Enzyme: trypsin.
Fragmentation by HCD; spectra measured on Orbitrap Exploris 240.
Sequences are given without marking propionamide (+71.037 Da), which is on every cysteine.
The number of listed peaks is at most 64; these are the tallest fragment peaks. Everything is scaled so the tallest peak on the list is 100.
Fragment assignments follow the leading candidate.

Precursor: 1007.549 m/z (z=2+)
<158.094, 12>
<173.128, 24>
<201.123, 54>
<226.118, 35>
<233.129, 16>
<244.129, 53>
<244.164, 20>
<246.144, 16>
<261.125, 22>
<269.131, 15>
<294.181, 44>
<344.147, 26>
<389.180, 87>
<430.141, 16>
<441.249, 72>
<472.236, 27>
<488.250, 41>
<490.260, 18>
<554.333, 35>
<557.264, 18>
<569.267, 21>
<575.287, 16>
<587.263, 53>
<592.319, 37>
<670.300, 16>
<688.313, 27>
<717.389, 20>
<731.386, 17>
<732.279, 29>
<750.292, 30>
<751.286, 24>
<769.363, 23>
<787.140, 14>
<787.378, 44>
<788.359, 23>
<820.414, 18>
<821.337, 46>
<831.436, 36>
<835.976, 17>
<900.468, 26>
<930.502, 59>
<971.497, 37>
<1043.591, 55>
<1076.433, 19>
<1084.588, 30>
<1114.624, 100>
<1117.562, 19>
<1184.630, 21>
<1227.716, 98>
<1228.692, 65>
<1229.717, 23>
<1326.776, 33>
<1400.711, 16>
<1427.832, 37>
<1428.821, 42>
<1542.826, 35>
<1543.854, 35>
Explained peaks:
294.181 → y2
441.249 → y3
554.333 → y4
717.389 → y5
831.436 → y6
930.502 → y7
1043.591 → y8
1114.624 → y9
1227.716 → y10
1326.776 → y11
1427.832 → y12
835.976 → y14^2
344.147 → b3
472.236 → b4
587.263 → b5
688.313 → b6
787.378 → b7
900.468 → b8
971.497 → b9
1084.588 → b10
670.300 → b6-H2O
769.363 → b7-H2O
201.123 → a2
244.129 → int. DK
Ranked matches:
* DLDKDTVLALVNYIFFK, 99%
PTMs: none | Chemical formula: C96H148N20O27 | Calculated monoisotopic mass: 2013.0823 Da | Bonds covered: 13 of 16 | Neutral mass: 2013.083 Da